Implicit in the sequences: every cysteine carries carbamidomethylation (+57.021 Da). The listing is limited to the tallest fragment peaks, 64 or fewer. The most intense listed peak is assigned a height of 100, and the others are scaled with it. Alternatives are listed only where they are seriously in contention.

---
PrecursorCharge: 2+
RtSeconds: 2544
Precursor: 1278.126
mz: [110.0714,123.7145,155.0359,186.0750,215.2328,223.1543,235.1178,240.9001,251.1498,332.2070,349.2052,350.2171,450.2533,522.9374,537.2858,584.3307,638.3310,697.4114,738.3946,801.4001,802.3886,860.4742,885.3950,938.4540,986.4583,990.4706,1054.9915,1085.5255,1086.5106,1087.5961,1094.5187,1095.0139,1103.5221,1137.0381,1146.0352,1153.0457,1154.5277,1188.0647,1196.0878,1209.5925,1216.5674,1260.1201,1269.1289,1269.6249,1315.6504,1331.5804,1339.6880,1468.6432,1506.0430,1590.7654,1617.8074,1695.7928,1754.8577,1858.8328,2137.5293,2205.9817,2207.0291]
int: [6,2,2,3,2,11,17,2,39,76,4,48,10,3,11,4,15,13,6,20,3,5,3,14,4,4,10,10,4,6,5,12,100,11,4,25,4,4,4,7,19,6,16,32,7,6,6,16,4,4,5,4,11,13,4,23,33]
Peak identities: 349.21 (y3), 450.25 (y4), 537.29 (y5), 638.33 (y6), 801.40 (y7), 938.45 (y8), 1085.53 (y9), 1216.57 (y10), 1331.58 (y11), 1468.64 (y12), 1695.79 (y14), 1858.83 (y15), 986.46 (y16++), 1054.99 (y17++), 1103.52 (y18++), 1153.05 (y19++), 1209.59 (y20++), 251.15 (b2), 350.22 (b3), 584.33 (b5), 697.41 (b6), 860.47 (b7), 1087.60 (b9), 1339.69 (b11), 1617.81 (b13), 1754.86 (b14), 2207.03 (b18), 1094.52 (y18-H2O++), 332.21 (b3-H2O), 1095.01 (b18-H2O++), 1146.04 (b19-NH3++), 1196.09 (b20-H2O++), 223.15 (a2), 1269.13 (parent-H2O++), 1269.62 (parent-NH3++), 235.12 (int. PH), 738.39 (int. PHLYNL), 110.07 (imm(H))
Call: HLVPHLYNLHDMFHYTSTTTK
Confidence: 99%
Mods: none; Molecular formula: C117H171N31O32S

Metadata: The origin of the sample is Homo sapiens. Proteolytic enzyme: trypsin. For these spectra the fragmentation method was HCD.